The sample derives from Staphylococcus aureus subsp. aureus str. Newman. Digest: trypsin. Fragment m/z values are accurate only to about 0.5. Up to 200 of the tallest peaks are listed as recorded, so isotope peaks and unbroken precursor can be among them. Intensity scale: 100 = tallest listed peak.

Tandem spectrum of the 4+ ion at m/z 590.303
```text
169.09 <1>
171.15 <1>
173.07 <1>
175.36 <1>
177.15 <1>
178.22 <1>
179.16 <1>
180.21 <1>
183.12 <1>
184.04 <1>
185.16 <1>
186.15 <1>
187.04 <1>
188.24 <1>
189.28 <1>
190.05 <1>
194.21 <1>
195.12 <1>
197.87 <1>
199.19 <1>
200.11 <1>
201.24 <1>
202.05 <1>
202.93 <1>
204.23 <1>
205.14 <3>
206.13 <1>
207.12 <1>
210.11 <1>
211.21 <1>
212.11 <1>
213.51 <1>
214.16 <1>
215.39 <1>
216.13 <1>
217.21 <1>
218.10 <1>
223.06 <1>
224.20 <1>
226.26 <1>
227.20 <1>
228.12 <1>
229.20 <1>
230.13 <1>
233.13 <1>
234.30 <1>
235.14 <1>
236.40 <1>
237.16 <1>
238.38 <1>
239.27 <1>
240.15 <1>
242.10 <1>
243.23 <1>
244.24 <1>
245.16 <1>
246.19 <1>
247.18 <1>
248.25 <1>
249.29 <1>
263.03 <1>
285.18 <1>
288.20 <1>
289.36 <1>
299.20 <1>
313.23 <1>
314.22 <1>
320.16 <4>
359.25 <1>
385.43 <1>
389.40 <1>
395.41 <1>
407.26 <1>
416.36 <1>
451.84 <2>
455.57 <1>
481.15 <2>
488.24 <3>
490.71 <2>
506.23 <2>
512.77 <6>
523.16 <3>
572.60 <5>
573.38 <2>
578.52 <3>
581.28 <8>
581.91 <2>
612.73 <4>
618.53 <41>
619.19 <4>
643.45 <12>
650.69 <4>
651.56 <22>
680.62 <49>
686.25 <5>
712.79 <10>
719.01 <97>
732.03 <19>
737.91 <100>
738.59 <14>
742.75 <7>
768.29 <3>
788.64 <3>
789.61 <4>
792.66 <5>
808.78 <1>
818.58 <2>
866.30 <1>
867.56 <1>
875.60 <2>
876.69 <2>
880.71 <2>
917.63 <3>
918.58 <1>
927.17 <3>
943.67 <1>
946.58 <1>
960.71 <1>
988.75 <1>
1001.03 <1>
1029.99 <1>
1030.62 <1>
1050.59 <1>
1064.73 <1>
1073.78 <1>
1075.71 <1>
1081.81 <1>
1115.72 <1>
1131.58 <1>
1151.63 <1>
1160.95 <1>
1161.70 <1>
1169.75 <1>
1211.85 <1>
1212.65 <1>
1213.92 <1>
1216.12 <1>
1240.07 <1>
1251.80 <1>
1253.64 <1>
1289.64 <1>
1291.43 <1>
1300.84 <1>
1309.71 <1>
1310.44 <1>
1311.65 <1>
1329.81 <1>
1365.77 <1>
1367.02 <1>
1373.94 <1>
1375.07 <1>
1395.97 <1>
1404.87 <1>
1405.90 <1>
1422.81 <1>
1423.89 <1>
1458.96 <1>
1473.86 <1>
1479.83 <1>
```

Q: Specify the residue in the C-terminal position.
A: Lysine (K).

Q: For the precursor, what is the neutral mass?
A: By the relation M = (m/z − 1.00728) × 4, M is 2357.183 Da.

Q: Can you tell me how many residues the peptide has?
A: Residue count: 24.

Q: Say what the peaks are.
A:
789.61 → y8
643.45 → y14²⁺
768.29 → y16²⁺
512.77 → y16³⁺
927.17 → y19²⁺
618.53 → y19³⁺
651.56 → y20³⁺
680.62 → y21³⁺
719.01 → y22³⁺
737.91 → y23³⁺
205.14 → b2
320.16 → b3
712.79 → y22-H2O³⁺
488.24 → b5-H2O

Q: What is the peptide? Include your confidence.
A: FGDSVTTDHISPAGAIGK(+8.01)DTPAGK(+8.01), 99%

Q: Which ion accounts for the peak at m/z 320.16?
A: Assignment for m/z 320.16: b3, i.e. the first 3 residues (FGD), charge 1+.

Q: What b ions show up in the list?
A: b2 and b3.